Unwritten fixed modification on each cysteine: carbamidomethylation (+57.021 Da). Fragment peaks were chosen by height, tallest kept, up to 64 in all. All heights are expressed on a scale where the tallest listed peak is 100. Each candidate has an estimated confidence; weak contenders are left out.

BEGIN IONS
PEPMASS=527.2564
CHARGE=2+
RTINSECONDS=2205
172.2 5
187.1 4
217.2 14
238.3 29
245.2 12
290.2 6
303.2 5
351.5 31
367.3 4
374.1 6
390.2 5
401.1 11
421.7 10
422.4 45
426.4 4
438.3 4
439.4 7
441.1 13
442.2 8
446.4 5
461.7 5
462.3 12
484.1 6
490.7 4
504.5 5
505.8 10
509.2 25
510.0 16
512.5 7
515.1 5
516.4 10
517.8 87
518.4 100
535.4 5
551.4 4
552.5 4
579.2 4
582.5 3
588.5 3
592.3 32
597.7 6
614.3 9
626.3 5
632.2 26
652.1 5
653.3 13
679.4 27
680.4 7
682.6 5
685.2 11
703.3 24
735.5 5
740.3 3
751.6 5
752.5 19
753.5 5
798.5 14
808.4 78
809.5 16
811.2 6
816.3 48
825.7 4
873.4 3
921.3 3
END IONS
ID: GDECGLALGR(+6.02) [confident]
Modifications: a heavy SILAC label on R10 | Formula: C35[13C]6H70N14O16S | Bonds covered: 7 of 9 | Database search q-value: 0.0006 | Source protein: Delta-1-pyrroline-5-carboxylate synthase (Aldh18a1, Q9Z110) | Location: 85-94 | Observed mass: 1052.498 Da
What each peak is:
- 238.3: y(2)
- 351.5: y(3)
- 422.4: y(4)
- 462.3: b(4)
- 518.4: parent-H2O++
- 535.4: y(5)
- 592.3: y(6)
- 614.3: b(6)-H2O
- 632.2: b(6)
- 685.2: b(7)-H2O
- 703.3: b(7)
- 735.5: y(7)-NH3
- 752.5: y(7)
- 753.5: y(7) 13C
- 798.5: b(8)-H2O
- 816.3: b(8)
- 873.4: b(9)

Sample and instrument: Sampled organism(s): Mus musculus. Protein digestion was performed with trypsin. For these measurements the instrument was LTQ Orbitrap. Expect fragment mass errors of up to 0.5 m/z.